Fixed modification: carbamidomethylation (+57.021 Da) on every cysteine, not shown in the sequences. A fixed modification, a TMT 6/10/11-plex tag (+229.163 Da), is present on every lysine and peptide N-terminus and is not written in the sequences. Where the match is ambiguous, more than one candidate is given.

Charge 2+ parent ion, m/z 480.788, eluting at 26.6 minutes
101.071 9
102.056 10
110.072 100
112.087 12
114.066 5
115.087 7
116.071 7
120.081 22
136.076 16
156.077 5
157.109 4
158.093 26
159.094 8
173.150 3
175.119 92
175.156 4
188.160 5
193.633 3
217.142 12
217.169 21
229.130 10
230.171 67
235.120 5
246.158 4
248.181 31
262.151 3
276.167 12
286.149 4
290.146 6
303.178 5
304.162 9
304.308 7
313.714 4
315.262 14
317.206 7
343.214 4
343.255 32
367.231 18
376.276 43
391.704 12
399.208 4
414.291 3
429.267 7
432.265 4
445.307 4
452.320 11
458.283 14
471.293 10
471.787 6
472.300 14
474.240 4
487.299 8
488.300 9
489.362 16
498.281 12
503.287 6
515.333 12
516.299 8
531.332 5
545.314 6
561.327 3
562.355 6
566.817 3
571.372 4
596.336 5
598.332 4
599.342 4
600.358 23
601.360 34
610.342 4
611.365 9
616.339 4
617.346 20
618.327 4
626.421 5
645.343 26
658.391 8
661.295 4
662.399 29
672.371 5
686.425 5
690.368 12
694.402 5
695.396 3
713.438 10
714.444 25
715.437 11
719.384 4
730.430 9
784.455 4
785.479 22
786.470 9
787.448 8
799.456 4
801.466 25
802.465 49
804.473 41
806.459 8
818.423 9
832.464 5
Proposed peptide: IDLSGAR
Estimated probability: 80%
Close rivals: LDLSGAR (confidence 15%)
Measured neutral mass: 959.561 Da
Ion assignments (top candidate):
ion	m/z
y1	175.12
y2	246.16
y3	303.18
y5	503.29
y6	618.33
b1	343.26
b2	458.28
b3	571.37
b4	658.39
b6	786.47
y1-H2O	157.11
y1-NH3	158.09
y2-NH3	229.13
y3-NH3	286.15
a1	315.26
prec-H2O 2+	471.79
immonium R-NH3	112.09
whole tag	230.17

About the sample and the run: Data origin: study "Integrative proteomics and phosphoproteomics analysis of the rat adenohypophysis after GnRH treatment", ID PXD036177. Species sampled: Rattus norvegicus. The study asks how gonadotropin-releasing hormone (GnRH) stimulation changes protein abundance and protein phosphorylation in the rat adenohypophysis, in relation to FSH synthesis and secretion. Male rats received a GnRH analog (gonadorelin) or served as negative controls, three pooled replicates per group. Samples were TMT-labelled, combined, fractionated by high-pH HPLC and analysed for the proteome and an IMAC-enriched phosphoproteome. Recorded for this sample: material: adenohypophysis; multiplexed conditions: negative control and GnRH (gonadorelin) treated. The enzyme used for digestion was trypsin. The instrument was Q Exactive HF, and the fragmentation method was HCD.